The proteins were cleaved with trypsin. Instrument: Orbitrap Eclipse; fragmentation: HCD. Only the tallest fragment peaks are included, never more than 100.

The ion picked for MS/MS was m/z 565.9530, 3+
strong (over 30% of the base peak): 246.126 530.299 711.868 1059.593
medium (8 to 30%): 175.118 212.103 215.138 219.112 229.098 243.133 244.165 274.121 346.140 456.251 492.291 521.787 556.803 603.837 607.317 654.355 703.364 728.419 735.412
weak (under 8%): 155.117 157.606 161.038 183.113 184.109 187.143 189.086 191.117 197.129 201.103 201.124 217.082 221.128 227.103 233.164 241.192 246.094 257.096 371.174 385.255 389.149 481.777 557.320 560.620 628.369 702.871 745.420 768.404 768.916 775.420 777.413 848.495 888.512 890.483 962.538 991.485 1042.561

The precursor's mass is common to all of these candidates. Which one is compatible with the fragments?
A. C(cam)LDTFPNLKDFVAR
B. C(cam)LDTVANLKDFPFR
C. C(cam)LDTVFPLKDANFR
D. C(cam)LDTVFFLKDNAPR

Choice A, C(cam)LDTFPNLKDFVAR.

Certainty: 0.99
Identified fragments: 175.118 -> y1; 184.109 -> PN-CO internal; 189.086 -> DT-CO internal; 212.103 -> PN internal; 217.082 -> DT internal; 246.126 -> a2; 274.121 -> b2; 389.149 -> b3; 481.777 -> y8++; 492.291 -> y4; 521.787 -> y9-NH3++; 530.299 -> y9++; 603.837 -> y10++; 607.317 -> y5; 654.355 -> y11++; 702.871 -> y12-H2O++; 703.364 -> y12-NH3++; 711.868 -> y12++; 735.412 -> y6; 768.404 -> y13++; 848.495 -> y7; 962.538 -> y8; 1042.561 -> y9-NH3; 1059.593 -> y9